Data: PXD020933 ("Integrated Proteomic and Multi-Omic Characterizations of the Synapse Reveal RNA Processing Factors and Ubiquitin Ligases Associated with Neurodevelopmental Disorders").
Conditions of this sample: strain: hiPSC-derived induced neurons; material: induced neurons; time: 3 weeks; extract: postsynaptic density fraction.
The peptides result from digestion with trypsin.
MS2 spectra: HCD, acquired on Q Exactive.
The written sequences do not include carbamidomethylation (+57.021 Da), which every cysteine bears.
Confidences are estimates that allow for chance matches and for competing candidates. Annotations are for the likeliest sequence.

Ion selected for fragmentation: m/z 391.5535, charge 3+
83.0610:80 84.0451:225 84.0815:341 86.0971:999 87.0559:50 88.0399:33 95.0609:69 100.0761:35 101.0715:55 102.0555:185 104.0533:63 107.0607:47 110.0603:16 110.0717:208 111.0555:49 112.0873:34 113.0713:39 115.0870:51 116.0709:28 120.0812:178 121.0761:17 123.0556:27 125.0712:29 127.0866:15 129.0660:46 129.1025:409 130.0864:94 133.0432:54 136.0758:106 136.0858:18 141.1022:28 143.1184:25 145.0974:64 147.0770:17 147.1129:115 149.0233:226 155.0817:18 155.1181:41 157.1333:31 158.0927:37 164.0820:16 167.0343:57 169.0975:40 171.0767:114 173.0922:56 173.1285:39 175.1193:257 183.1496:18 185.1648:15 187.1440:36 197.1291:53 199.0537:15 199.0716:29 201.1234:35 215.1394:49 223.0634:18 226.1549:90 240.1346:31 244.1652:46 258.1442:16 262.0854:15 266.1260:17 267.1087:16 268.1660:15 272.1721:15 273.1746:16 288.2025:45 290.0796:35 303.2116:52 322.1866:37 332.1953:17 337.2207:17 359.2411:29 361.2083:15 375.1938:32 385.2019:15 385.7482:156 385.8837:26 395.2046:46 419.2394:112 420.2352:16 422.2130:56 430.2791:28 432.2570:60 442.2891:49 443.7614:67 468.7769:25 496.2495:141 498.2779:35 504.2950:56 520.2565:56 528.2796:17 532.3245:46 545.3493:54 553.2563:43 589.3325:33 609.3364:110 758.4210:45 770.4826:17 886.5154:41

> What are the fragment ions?
175.1193 = y1, 303.2116 = y2, 432.2570 = y3, 545.3493 = y4, 273.1746 = y4²⁺, 337.2207 = y5²⁺, 770.4826 = y6, 385.7482 = y6²⁺, 442.2891 = y7²⁺, 290.0796 = b2, 158.0927 = y1-NH3, 133.0432 = a1, 262.0854 = a2, 385.8837 = prec-NH3³⁺, 84.0451 = imm. E-H2O, 84.0815 = imm. K-NH3, 86.0971 = imm. L/I, 102.0555 = imm. E, 112.0873 = imm. R-NH3

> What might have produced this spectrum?
CELPKLEKR [0.99]